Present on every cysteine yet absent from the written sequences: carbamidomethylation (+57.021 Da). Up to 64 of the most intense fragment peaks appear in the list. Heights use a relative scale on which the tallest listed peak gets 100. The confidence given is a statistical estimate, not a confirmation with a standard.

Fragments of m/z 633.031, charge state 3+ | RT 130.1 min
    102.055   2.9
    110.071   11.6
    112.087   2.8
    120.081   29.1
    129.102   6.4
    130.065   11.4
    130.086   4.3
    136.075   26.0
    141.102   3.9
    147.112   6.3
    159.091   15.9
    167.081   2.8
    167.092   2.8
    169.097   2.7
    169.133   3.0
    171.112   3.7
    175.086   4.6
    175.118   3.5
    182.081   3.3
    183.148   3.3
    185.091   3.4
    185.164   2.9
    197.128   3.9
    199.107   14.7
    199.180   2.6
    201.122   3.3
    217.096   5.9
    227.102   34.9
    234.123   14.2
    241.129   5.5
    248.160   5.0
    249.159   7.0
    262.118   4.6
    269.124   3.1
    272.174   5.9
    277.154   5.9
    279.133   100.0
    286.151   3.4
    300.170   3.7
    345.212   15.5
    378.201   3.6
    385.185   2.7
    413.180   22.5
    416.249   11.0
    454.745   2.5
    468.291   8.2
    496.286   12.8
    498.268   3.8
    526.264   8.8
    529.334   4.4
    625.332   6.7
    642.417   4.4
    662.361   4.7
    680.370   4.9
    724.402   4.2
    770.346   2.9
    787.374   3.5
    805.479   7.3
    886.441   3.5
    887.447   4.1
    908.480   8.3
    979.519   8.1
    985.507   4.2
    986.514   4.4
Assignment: REPLPSLDAIYLIAPTK [confident]
Modifications: none
Explained intensity: 28%
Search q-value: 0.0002
Source protein: Acetylcholine regulator unc-18, putative (bma-unc-18.2, A0A0H5S4G9)
Residues: 96-112
Protein's organism: Brugia malayi
Observed mass: 1896.071 Da
Identified fragments: 147.112: y1 | 248.160: y2 | 345.212: y3 | 416.249: y4 | 529.334: y5 | 642.417: y6 | 805.479: y7 | 286.151: b2 | 496.286: b4 | 680.370: b6 | 908.480: b8 | 454.745: b8²⁺ | 979.519: b9 | 129.102: y1-H2O | 130.086: y1-NH3 | 269.124: b2-NH3 | 662.361: b6-H2O | 468.291: a4 | 102.055: immonium E | 112.087: immonium R-NH3 | 136.075: immonium Y

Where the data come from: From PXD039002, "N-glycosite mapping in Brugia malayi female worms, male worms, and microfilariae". The sample originates from Brugia malayi. Sample details: material: microfilariae; time: microfilariae; treatment: PNGase F deglycosylation in 18O water; extract: total tryptic peptides (no enrichment). The protease here was trypsin. The fragmentation method was HCD, and the measurements were made on Q Exactive.